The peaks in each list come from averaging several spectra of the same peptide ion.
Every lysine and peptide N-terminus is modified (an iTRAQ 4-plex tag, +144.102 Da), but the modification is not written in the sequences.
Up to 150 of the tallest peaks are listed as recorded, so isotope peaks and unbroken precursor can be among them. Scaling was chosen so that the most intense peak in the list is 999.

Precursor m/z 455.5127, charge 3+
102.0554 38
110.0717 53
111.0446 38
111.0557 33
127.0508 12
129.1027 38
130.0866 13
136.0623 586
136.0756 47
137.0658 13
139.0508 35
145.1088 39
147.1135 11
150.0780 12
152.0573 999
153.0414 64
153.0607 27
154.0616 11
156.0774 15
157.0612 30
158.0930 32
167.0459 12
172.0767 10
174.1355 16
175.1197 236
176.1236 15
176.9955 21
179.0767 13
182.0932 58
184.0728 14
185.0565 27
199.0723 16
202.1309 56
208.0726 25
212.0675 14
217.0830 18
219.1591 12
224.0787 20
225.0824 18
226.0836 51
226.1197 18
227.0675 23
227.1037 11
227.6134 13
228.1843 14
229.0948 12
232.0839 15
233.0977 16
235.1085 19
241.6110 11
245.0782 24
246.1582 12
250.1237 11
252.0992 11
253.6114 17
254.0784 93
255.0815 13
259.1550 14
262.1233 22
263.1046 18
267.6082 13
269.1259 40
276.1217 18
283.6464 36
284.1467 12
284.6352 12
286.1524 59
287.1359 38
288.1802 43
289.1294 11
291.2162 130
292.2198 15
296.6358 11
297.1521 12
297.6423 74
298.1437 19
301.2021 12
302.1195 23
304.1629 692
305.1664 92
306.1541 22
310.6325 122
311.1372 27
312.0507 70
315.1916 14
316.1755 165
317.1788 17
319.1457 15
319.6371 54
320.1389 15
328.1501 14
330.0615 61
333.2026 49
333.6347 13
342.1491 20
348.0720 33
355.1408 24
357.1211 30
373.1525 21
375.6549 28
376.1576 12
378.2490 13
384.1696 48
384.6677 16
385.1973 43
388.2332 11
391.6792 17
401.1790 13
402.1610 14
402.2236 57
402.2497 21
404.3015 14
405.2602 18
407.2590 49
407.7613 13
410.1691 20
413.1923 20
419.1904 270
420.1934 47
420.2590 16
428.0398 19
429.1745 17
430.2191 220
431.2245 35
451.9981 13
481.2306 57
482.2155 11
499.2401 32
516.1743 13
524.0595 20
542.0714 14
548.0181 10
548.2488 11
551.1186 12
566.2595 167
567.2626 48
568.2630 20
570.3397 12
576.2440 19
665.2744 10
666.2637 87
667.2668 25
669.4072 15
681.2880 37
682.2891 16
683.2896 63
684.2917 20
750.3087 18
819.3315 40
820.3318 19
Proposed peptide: GNNSS[+79.9663]DFDER - 0.70 or GNNS[+79.9663]SDFDER - 0.30
Localization is not certain.
Assigned peaks, assuming the first: 175.1197: y1; 304.1629: y2; 419.1904: y3; 566.2595: y4; 681.2880: y5; 202.1309: b1; 316.1755: b2; 430.2191: b3; 158.0930: y1-NH3; 286.1524: y2-H2O; 287.1359: y2-NH3; 401.1790: y3-H2O; 402.1610: y3-NH3; 548.2488: y4-H2O; 750.3087: y6-H3PO4; 375.6549: y6-H3PO4^2; 516.1743: y8-H2O^2; 413.1923: b3-NH3; 499.2401: b4-H2O; 174.1355: a1; 288.1802: a2; 402.2236: a3; 102.0554: Imm-E; 145.1088: whole tag; 176.1236: y1 13C; 305.1664: y2 13C; 317.1788: b2 13C; 376.1576: y6-H3PO4^2 13C; 420.1934: y3 13C; 431.2245: b3 13C; 567.2626: y4 13C; 568.2630: y4 13C2; 682.2891: y5 13C

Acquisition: The origin of the sample is Plasmodium falciparum. Dissociation method: HCD.